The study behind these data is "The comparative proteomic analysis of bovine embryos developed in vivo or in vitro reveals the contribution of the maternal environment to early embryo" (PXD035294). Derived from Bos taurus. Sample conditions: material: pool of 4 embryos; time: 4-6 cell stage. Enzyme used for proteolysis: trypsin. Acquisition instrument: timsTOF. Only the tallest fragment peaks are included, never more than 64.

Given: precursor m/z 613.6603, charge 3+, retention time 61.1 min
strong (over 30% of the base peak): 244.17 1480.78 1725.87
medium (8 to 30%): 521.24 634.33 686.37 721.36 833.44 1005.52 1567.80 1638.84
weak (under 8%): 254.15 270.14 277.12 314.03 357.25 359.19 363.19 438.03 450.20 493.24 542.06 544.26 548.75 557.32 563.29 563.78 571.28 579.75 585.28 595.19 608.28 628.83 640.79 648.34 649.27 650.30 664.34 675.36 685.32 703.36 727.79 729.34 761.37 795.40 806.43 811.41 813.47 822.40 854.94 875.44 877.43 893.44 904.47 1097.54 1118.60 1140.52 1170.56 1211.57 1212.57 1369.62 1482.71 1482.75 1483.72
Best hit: ISASPQHLTAFEEAIPK
Estimated confidence: very strong
Modifications: none
Mass error: +0.9 ppm
Intensity explained: 62%
Protein: Aspartyl aminopeptidase (DNPEP, Q2HJH1)
Species: Bos taurus
Precursor neutral mass: 1837.959 Da
Residues the ladder does not order: P5-H7, E13-A14, P16-K17
Marked peaks:
y2 244.17
b3-H2O 254.15
y3 357.25
b4 359.19
y5 557.32
internal-PQHLTA 648.34
y6 686.37
b7-H2O 703.36
b7 721.36
y15-NH3^2 811.41
y7 833.44
y8 904.47
y9 1005.52
y10 1118.60
y13 1480.78
b14 1482.71
b14 isotope 1483.72
y14 1567.80
y15 1638.84
y16 1725.87